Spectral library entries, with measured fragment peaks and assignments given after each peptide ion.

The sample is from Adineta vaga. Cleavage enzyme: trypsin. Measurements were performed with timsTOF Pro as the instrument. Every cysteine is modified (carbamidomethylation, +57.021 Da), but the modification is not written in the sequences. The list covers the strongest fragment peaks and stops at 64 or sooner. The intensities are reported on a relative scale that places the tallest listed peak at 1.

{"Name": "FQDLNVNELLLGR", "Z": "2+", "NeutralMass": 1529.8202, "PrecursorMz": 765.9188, "mz_array": [246.1257,277.1357,345.2224,391.1617,471.2172,477.2580,517.2569,549.2580,558.2379,571.3939,601.2621,609.3188,619.2766,700.4340,717.3514,725.3919,733.3640,737.3849,738.4008,747.8908,762.3762,814.4789,827.4075,840.4734,846.4382,856.4387,858.5081,895.4344,895.4788,902.3259,913.5463,927.4752,942.4117,955.5252,959.5461,972.4891,1001.3976,1027.5945,1131.5774,1140.6652,1255.7050,1322.5991,1383.7633,1393.6324,1420.2145,1513.8065,1515.8177,1521.7322,1529.7280,1529.8112,1577.7660,1591.7673,2154.1096,2174.1348,2296.1423,2299.2803,2704.3628,2801.3967,2824.4016,2840.4143,2954.5369,3049.5654,3066.5864,5000.0000], "intensity_array": [0.18,0.17,0.13,0.39,0.09,0.08,0.09,0.08,0.09,0.11,0.15,0.10,0.12,0.19,0.19,0.09,0.14,0.12,0.08,0.14,0.13,0.80,0.12,0.11,0.10,0.09,0.10,0.08,0.09,0.12,0.27,0.14,0.13,0.10,0.10,0.09,0.15,0.53,0.09,0.17,0.54,0.18,0.16,0.11,0.16,0.14,0.09,0.25,0.68,0.40,0.08,0.09,0.10,0.09,0.24,0.09,0.12,0.09,0.08,0.12,0.16,0.10,0.43,1.00], "label": ["","","y3","b3","int. QDLN","","","","","y5","b5-NH3","","","y6","b6","","","","","","","y7","","","","","","","","","y8","","","","","","","y9","","y10","y11","","y12","","","","","","","","","","","","","","","","","","","","",""]}
Est. probability: 99%

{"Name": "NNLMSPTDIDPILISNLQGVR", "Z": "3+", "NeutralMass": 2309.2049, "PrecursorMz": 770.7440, "mz_array": [219.0773,229.0947,294.1788,313.1418,331.2080,342.1741,425.2125,427.2175,429.1682,440.1591,468.1759,473.2165,490.7580,496.2532,496.2707,497.2339,499.2517,500.2139,508.1966,512.3047,532.2766,542.2523,542.7958,543.2201,561.2563,566.7959,572.3596,576.2883,599.7724,609.3405,629.2697,647.8191,669.3739,686.3969,686.6350,707.3786,736.7925,742.2963,751.3607,752.3928,754.3827,757.9944,760.7013,773.4263,789.8503,810.4502,811.3576,820.4616,860.3823,873.3732,876.4805,886.5140,886.5529,977.0234,995.5235,996.5474,999.5881,1084.4745,1101.4727,1209.7473,1311.6237,1366.6610,1587.7426,2312.1982], "intensity_array": [0.11,0.14,0.14,0.13,0.19,0.15,0.12,0.12,0.12,0.12,0.12,0.14,0.14,0.33,0.23,0.13,0.14,0.12,0.12,0.13,0.12,0.18,0.14,0.12,0.20,0.17,0.12,0.12,0.28,0.15,0.33,0.11,0.14,0.35,0.15,0.13,0.12,0.19,0.15,0.23,0.16,0.15,0.12,1.00,0.12,0.14,0.19,0.26,0.13,0.21,0.15,0.87,0.13,0.12,0.15,0.16,0.31,0.13,0.17,0.45,0.34,0.13,0.23,0.45], "label": ["","b2","","","y3","b3","","int. PTDI","","","","b4","","","","","","","","","","","","b5-NH3","","","y5","","","","","","y6-NH3","y6","","","","","","","","","","y7","","","","","","b8","","y8","","","","","y9","b10-NH3","b10","y11","b12","","",""]}
Est. probability: 99%

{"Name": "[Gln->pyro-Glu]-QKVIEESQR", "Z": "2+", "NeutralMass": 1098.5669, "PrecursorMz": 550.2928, "mz_array": [222.1246,239.1514,240.1330,240.1418,254.1125,311.2077,321.1930,339.2036,353.2201,373.1852,383.1924,390.2105,400.2318,424.2907,450.2382,451.3005,452.2879,460.2262,468.2480,500.2686,501.2441,508.7327,513.3146,519.2534,526.1869,541.2764,541.7926,542.7614,553.3344,570.2112,627.3585,630.2853,631.3075,648.2969,649.2741,682.2925,707.3600,710.3710,717.3918,725.2994,725.3574,742.3867,743.3631,761.3811,761.4101,814.4955,822.3842,846.4128,857.4115,860.4471,862.4101,867.3983,901.4331,919.4416,968.5091,985.5088,995.4915,998.4326,1016.4168,1016.4476,1064.5162,1081.5463,1098.5786,4403.1348], "intensity_array": [0.05,0.02,0.06,0.03,0.02,0.03,0.11,0.19,0.02,0.02,0.02,0.10,0.11,0.05,0.04,0.03,0.12,0.07,0.02,0.03,0.04,0.17,0.04,0.33,0.02,0.10,0.06,0.04,0.03,0.02,0.05,0.10,0.03,0.94,0.03,0.04,0.07,0.05,0.02,0.02,0.02,0.15,0.04,0.93,0.02,0.02,0.13,0.02,0.34,0.62,0.07,0.03,0.02,0.05,0.03,0.10,0.12,0.02,0.05,0.22,0.05,0.18,1.00,0.12], "label": ["b2-H2O","","b2","","","a3","b3-H2O","b3","","y3-NH3","","y3","","a4","","","b4","","","","y4-H2O","","","y4","","","","","","","","y5-H2O","","y5","","","","b6","","","","","y6-H2O","y6","","","","","","y7","","","","","","","","","","","","","",""]}
Est. probability: 99%

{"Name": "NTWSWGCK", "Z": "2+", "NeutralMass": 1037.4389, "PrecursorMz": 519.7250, "mz_array": [234.1278,260.1379,295.0805,298.1175,307.1413,336.1652,337.1232,353.1815,357.1593,358.1702,359.1727,364.1656,366.1831,368.1799,368.6813,380.6912,381.6920,382.1354,395.1845,402.1759,404.1374,406.2036,436.1968,472.1929,480.2150,490.2086,498.7120,498.7745,499.1715,499.2211,502.6558,511.2154,550.2452,565.2969,575.3579,579.3567,587.2834,594.2991,607.2575,618.2702,627.2785,637.2773,638.2999,664.2383,664.3033,708.8364,732.3503,764.3785,787.3167,800.3069,805.3549,806.3308,810.4276,823.3546,837.3693,883.4123,904.4526,904.4745,924.4081,934.3927,936.3664,975.4014,1040.4977,5000.0000], "intensity_array": [0.04,0.08,0.04,0.06,0.09,0.03,0.04,0.03,0.07,0.04,0.05,0.17,0.04,0.04,0.08,0.04,0.04,0.03,0.03,0.06,0.05,0.03,0.04,0.04,0.08,0.04,0.03,0.04,0.03,0.09,0.03,0.10,0.37,0.05,0.04,0.04,0.05,0.04,0.04,0.14,0.04,1.00,0.04,0.04,0.03,0.08,0.05,0.03,0.04,0.06,0.06,0.10,0.03,0.55,0.04,0.08,0.08,0.04,0.07,0.07,0.04,0.13,0.17,0.05], "label": ["","","","","y2","","","","","","","y3","","","","","","","","b3","int. WGC","","","","","","","","","","","parent-NH3++","y4","","","","","","","","","y5","","","","","","","","","y6-H2O","y6-NH3","","y6","","","","","y7","","","","",""]}
Est. probability: 99%

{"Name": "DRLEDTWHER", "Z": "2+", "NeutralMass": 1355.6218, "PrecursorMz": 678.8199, "mz_array": [513.2537,591.7608,629.2886,728.3484,887.4155,972.4208,1053.4742,1085.5043,1182.5156,1200.5286,1224.5758,1241.6013,1296.5892,1321.5872,1339.6058,1355.7113,1356.6312,5000.0000], "intensity_array": [0.01,0.02,0.05,0.08,0.01,0.01,0.01,0.02,0.01,0.02,0.02,0.09,0.02,0.01,0.11,0.03,1.00,0.03], "label": ["","b9++","b5","y5","","y7","b8","y8","b9","","y9-NH3","y9","","","","","parent",""]}
Est. probability: 99%